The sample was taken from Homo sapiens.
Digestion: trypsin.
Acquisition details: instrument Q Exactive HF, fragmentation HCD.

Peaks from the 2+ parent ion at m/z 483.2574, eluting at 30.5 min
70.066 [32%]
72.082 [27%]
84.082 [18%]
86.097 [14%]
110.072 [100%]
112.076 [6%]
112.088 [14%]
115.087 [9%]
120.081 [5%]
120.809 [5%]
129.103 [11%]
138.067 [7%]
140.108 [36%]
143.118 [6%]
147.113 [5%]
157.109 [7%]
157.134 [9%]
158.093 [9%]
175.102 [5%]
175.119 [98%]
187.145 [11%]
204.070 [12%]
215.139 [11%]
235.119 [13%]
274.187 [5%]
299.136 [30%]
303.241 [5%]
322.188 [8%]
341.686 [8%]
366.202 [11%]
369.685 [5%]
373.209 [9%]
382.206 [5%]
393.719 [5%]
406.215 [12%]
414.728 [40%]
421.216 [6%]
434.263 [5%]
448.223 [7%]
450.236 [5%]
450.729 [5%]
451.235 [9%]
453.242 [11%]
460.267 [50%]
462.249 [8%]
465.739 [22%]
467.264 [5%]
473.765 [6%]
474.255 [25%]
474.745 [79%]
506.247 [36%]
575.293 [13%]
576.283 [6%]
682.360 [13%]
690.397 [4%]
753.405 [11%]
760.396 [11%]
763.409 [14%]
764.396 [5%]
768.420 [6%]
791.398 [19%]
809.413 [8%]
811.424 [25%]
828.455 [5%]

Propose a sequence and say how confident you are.
HPRDWVR (0.99)

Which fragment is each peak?
70.07 immonium P; 72.08 immonium V; 110.07 immonium H; 112.09 immonium R-NH3; 157.11 y1-H2O; 158.09 y1-NH3; 175.12 y1; 235.12 b2; 274.19 y2; 366.20 y5++; 373.21 b3-H2O; 406.22 y6-NH3++; 414.73 y6++; 460.27 y3; 474.26 prec-H2O++; 474.75 prec-NH3++; 506.25 b4; 575.29 y4; 791.40 b6; 811.42 y6-NH3; 828.46 y6

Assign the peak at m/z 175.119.
The ion observed at m/z 175.119 is y1. It represents the last residue (R), charge 1+.

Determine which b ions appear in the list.
b2, b4 and b6.